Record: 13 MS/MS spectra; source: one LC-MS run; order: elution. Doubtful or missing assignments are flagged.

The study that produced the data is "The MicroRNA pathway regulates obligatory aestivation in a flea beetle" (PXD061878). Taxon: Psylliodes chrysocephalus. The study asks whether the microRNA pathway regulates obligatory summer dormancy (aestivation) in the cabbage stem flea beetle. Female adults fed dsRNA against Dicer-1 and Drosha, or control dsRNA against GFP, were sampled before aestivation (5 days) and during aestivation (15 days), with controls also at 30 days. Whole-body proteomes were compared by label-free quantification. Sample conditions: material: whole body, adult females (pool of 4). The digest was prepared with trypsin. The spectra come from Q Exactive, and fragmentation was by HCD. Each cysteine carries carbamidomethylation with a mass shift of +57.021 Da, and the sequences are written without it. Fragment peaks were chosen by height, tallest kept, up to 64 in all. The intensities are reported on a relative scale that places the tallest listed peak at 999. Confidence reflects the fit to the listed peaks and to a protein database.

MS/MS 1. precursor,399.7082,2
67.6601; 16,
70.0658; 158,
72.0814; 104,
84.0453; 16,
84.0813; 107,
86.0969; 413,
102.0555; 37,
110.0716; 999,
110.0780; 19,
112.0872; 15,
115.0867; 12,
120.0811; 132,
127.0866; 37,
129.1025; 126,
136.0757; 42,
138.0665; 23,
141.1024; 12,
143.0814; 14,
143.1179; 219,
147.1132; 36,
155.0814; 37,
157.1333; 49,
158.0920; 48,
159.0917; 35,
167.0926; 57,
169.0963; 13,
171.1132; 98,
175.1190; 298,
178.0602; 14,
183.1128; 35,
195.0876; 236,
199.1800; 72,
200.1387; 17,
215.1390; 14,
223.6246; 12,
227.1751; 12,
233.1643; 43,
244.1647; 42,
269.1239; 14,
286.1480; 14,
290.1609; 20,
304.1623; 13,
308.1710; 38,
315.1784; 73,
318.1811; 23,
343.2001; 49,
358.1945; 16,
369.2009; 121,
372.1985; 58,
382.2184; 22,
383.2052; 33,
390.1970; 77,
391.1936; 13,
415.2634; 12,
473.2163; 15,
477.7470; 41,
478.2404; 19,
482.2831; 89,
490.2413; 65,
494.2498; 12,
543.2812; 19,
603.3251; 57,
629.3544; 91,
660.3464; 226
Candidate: none found

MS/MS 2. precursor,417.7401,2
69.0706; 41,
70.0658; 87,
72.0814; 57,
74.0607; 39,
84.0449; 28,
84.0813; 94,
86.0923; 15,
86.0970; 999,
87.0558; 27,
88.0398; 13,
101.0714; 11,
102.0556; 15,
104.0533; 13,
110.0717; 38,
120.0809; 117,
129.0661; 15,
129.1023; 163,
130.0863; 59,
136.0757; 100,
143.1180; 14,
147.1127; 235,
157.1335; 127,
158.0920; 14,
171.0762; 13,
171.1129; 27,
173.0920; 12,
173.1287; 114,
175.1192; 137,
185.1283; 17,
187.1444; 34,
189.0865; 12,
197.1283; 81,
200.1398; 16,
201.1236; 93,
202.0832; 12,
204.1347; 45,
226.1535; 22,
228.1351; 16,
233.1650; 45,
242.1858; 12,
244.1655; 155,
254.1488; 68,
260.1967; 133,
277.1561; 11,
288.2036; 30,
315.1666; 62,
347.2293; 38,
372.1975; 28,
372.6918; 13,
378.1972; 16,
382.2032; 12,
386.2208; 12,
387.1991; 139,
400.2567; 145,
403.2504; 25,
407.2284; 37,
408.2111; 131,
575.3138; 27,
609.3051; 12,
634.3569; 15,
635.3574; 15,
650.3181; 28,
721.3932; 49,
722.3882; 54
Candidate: ISNIYPK [85%]
Calculated mass: 833.4647 Da | Taxon: Psylliodes chrysocephalus
What each peak is: immonium P 70.0658, immonium K-NH3 84.0813, immonium L/I 86.0970, immonium N 87.0558, y1-H2O 129.1023, y1-NH3 130.0863, immonium Y 136.0757, y1 147.1127, a2 173.1287, int(NI-CO) 200.1398, b2 201.1236, int(SN) 202.0832, y2-H2O 226.1535, int(NI) 228.1351, y2 244.1655, int(IY) 277.1561, b3 315.1666, y3 407.2284, y5 634.3569, y6 721.3932

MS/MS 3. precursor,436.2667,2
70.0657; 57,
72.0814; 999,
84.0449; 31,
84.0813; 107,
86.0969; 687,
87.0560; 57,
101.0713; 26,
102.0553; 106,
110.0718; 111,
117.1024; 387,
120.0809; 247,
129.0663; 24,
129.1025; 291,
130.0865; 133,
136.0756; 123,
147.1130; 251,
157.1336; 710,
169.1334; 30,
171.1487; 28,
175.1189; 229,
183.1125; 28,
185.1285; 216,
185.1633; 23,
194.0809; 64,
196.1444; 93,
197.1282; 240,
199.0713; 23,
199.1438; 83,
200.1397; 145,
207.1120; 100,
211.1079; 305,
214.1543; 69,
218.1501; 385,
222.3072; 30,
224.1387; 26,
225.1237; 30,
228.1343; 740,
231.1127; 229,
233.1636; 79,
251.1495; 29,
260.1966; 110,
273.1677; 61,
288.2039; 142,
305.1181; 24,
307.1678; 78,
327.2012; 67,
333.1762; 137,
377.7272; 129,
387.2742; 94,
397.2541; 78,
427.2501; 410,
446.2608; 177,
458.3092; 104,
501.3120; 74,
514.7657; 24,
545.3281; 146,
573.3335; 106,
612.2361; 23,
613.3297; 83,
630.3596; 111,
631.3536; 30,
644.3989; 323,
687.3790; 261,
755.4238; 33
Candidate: INVGLDLK [30%]
What each peak is: immonium V 72.0814, immonium K-NH3 84.0813, immonium L/I 86.0969, immonium N 87.0560, y1-H2O 129.1025, y1-NH3 130.0865, y1 147.1130, a2 200.1397, b2-NH3 211.1079, b2 228.1343, y2 260.1966, y5++ 273.1677, b3 327.2012, y5 545.3281, y6 644.3989
Likely interfering peptide: ALNDAVIR, 2+, precursor 436.25. Ions: y1 175.1189, b2 185.1285, y2 288.2039, y3 387.2742, y4 458.3092, y5 573.3335, y6 687.3790

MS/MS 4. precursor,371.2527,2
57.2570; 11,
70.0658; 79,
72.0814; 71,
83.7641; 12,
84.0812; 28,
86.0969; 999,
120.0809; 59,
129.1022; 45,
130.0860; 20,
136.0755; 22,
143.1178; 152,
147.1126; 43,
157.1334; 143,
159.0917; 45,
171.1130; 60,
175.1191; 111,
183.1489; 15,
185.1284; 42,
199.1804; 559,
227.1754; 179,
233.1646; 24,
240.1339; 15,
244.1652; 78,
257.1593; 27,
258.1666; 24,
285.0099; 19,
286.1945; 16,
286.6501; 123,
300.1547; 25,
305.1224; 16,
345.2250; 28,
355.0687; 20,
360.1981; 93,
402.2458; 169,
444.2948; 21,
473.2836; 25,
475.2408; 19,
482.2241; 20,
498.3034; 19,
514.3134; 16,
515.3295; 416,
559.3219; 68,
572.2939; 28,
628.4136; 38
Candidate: IIIGAVR [85%]
Calculated mass: 740.4909 Da | Taxon: Psylliodes chrysocephalus
What each peak is: immonium V 72.0814, immonium L/I 86.0969, int(IG-CO) 143.1178, int(IG) 171.1130, y1 175.1191, a2 199.1804, b2 227.1754, y2-NH3 257.1593, y5++ 258.1666, y3 345.2250, y4 402.2458, y5-NH3 498.3034, y5 515.3295, y6 628.4136

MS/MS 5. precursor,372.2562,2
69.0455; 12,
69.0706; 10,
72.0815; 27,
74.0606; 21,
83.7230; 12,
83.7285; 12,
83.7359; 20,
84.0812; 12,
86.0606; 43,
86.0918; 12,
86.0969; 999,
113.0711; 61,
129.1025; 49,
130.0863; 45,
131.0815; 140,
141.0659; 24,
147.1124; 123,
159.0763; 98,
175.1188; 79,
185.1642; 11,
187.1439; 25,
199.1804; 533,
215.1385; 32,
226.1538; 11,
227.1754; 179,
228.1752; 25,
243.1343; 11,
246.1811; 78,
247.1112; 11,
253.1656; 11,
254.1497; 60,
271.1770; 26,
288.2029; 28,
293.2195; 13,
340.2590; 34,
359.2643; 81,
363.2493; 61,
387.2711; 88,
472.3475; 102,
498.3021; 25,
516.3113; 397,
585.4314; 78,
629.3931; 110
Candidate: GTLLLVK [90%]
Calculated mass: 742.4953 Da | Taxon: Psylliodes chrysocephalus
What each peak is: immonium V 72.0815, immonium T 74.0606, immonium K-NH3 84.0812, immonium L/I 86.0969, y1-H2O 129.1025, y1-NH3 130.0863, a2 131.0815, b2-H2O 141.0659, y1 147.1124, b2 159.0763, int(TL-CO) 187.1439, int(LL-CO) 199.1804, int(TL) 215.1385, int(LL) 227.1754, y2 246.1811, b3-H2O 254.1497, y5++ 293.2195, int(LLL) 340.2590, y3 359.2643, p-H2O++ 363.2493, y4 472.3475, y5 585.4314

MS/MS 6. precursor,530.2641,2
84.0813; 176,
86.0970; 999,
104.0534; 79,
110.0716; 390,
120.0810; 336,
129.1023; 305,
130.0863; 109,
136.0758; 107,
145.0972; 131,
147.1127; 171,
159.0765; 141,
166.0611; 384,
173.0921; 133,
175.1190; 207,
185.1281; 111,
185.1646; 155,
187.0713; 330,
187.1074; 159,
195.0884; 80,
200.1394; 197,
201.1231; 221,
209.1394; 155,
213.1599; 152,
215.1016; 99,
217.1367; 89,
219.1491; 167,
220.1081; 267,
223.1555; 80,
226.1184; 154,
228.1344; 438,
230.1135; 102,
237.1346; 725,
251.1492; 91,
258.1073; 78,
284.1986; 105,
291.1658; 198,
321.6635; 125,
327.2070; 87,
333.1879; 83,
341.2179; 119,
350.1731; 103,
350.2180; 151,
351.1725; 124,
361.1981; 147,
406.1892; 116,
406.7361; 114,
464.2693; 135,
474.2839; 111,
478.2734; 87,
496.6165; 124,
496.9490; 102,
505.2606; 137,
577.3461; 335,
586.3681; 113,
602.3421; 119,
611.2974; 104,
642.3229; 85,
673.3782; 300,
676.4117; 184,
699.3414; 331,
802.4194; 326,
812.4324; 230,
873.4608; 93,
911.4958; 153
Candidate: unknown

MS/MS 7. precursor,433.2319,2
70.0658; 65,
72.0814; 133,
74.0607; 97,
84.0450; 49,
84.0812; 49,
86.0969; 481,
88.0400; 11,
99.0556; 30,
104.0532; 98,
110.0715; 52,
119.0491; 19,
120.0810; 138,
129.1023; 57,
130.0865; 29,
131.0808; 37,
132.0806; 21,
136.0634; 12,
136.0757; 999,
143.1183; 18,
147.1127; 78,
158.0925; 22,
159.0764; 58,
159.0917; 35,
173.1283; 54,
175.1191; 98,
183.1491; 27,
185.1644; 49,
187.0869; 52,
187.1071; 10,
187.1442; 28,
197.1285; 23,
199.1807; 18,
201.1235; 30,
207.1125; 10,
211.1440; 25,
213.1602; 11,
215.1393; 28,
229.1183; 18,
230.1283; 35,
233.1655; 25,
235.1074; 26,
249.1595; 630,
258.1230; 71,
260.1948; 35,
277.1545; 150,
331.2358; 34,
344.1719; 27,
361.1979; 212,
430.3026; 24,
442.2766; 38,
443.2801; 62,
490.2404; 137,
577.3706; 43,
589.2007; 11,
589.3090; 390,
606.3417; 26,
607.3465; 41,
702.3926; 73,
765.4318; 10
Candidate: no confident match

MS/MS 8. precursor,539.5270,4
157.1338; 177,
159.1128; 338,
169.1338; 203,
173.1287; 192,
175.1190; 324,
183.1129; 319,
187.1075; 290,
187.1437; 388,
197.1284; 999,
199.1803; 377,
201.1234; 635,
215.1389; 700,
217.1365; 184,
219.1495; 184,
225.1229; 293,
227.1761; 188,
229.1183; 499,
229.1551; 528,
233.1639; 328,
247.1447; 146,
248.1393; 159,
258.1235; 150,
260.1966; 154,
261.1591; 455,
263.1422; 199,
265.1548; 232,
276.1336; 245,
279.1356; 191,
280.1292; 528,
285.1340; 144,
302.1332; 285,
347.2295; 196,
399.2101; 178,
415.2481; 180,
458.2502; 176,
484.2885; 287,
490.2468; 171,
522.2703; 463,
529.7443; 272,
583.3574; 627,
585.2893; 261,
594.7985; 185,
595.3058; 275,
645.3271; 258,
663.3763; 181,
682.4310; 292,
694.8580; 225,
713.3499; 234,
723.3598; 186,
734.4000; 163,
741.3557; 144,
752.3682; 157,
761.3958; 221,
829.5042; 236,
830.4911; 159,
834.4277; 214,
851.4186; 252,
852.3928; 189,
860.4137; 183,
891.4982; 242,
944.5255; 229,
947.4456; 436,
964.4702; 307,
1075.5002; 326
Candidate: ELETALHTGCVDFVVHSLK [90%]
Calculated mass: 2154.0779 Da | Taxon: Psylliodes chrysocephalus
What each peak is: a2 215.1389, b2-H2O 225.1229, y2 260.1966, y3 347.2295, y7++ 415.2481, y4 484.2885, y5 583.3574, y16+++ 595.3058, y6 682.4310, y13-NH3++ 741.3557, y7 829.5042, y8 944.5255

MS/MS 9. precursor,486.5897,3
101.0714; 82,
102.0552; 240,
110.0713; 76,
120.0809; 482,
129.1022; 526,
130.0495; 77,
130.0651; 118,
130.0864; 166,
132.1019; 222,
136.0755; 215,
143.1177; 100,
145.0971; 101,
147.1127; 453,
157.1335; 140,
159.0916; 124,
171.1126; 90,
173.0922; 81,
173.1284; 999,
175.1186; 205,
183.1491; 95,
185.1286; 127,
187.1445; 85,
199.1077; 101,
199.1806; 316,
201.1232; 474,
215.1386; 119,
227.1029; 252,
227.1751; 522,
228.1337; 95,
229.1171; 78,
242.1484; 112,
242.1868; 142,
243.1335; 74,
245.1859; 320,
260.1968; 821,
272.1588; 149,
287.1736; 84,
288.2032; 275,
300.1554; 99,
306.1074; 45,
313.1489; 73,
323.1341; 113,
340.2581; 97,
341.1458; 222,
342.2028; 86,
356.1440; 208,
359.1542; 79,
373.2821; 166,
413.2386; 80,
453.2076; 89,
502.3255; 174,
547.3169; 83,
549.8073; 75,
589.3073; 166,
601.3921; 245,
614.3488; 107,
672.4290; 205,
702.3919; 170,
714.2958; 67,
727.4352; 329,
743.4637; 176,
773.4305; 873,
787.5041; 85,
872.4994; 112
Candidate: none found

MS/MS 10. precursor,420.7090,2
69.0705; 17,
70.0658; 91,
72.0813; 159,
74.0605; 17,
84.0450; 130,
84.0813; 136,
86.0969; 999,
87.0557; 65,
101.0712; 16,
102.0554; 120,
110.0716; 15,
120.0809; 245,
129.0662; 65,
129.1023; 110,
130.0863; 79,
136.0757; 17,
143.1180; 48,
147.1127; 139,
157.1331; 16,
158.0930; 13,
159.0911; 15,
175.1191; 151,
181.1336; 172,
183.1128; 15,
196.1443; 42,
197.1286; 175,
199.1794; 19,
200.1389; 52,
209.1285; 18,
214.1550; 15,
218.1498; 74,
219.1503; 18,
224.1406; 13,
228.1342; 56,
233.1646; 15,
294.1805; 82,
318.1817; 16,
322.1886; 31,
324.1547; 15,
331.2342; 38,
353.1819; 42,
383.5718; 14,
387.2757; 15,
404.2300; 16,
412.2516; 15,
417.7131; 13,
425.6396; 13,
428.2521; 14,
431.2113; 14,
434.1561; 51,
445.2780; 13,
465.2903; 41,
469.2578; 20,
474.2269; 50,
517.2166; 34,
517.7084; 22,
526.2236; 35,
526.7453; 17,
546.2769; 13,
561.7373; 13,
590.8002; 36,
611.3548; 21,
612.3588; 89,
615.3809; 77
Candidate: unknown

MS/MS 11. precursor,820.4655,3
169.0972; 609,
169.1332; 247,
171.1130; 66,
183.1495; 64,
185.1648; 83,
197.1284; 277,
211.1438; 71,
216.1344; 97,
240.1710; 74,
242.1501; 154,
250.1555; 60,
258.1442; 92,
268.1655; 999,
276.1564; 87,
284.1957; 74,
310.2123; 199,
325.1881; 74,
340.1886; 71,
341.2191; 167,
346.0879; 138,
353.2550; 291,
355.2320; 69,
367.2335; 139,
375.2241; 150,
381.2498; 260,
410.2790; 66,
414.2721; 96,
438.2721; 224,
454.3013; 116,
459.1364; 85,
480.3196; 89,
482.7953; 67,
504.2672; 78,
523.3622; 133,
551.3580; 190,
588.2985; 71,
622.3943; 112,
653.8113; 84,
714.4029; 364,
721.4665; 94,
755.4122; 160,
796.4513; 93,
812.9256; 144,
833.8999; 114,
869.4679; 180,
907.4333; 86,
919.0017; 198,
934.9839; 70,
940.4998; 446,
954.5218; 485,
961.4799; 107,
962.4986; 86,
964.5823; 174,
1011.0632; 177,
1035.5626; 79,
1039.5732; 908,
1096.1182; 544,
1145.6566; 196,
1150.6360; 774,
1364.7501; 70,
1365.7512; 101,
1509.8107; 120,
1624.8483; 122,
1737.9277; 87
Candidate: unassigned

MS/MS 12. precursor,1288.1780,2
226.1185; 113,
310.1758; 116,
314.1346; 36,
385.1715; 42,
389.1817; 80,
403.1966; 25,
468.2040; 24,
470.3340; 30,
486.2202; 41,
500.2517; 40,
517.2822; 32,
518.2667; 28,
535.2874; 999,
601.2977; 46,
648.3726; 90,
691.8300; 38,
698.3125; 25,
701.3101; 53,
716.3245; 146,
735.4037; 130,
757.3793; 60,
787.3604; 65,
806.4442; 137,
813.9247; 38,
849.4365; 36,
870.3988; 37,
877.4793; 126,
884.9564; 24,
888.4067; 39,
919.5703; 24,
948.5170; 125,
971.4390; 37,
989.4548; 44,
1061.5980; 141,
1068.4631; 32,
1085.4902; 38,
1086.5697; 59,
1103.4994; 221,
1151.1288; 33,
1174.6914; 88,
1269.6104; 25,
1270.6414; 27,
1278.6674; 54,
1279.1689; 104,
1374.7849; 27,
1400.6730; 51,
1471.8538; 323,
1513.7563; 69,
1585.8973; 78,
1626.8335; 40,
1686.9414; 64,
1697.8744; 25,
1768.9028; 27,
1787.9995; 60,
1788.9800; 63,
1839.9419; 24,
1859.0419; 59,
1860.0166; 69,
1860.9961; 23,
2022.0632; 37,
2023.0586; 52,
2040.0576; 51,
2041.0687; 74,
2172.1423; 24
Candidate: none found

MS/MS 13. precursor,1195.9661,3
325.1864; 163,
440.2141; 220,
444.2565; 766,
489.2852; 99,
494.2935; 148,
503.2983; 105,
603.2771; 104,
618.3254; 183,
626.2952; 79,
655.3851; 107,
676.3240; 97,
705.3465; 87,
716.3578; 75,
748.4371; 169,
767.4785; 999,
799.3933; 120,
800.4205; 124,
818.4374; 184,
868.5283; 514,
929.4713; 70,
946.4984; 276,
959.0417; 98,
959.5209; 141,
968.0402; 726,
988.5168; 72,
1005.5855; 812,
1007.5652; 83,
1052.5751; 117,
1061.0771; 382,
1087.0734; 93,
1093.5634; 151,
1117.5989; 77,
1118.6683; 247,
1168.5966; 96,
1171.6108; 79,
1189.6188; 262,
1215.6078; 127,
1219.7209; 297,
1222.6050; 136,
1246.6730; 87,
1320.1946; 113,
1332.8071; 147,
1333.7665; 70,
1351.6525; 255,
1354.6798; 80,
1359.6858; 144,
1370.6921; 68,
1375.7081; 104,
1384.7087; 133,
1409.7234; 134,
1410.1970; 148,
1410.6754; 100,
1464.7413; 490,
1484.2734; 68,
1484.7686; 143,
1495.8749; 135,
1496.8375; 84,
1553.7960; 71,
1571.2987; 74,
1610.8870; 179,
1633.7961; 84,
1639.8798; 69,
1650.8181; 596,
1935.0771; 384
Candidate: no peptide assigned